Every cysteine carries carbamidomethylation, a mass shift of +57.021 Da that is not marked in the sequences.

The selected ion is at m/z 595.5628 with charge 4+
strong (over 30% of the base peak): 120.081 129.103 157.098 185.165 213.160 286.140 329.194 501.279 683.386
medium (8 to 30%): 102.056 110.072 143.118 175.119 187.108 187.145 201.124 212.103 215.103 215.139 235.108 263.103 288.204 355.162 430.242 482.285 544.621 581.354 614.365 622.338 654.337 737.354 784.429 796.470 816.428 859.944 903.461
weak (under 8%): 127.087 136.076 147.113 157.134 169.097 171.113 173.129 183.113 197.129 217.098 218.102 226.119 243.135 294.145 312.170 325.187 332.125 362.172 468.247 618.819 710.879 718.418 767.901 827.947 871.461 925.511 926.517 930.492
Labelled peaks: E immonium at 102.056; H immonium at 110.072; F immonium at 120.081; y1+ at 175.119; a2+ at 185.165; b2+ at 213.160; y2+ at 288.204; int. PNI at 325.187; int. VDF at 362.172; y4+ at 482.285; y13+++ at 544.621; y5+ at 581.354; y9++ at 618.819; y10-CH4SO++ at 622.338; y10++ at 654.337; y11++ at 710.879; y6+ at 718.418; y12++ at 767.901; y13-CH4SO++ at 784.429; y13++ at 816.428; y14-CH4SO++ at 827.947; y14++ at 859.944; y15-CH4SO++ at 871.461; y15++ at 903.461; y8-CH4SO+ at 930.492
Leading candidate: VIVDFSSPNIAK[GG]EM[Oxidation]HVGHLR 99%
PTMs: a diglycine remnant of ubiquitin on K12 and oxidation on M14; Calculated mass: 2378.2165 Da; Precursor mass error: +2.3 ppm; Intensity explained: 40%; Source protein: Arginine--tRNA ligase, cytoplasmic (RARS1, P54136); Protein's organism: Homo sapiens; Neutral mass: 2378.222 Da; Order taken from the database: V1-I2, V3-F5, K12-M14, G17-H18

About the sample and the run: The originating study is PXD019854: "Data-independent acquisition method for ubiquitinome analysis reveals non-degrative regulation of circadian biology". The sample was taken from Homo sapiens. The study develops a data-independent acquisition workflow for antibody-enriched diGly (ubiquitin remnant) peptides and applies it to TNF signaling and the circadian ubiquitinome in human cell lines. Experimental condition: strain: U2OS; material: cells; treatment: MG132 (proteasome inhibitor); dose: 10 µM; time: 4 h; medium: DMEM with 10% fetal bovine serum; extract: diGly (K-ε-GG) antibody enrichment; fraction: pool P2. The digest was prepared with trypsin. How were the spectra acquired? On Q Exactive, using HCD.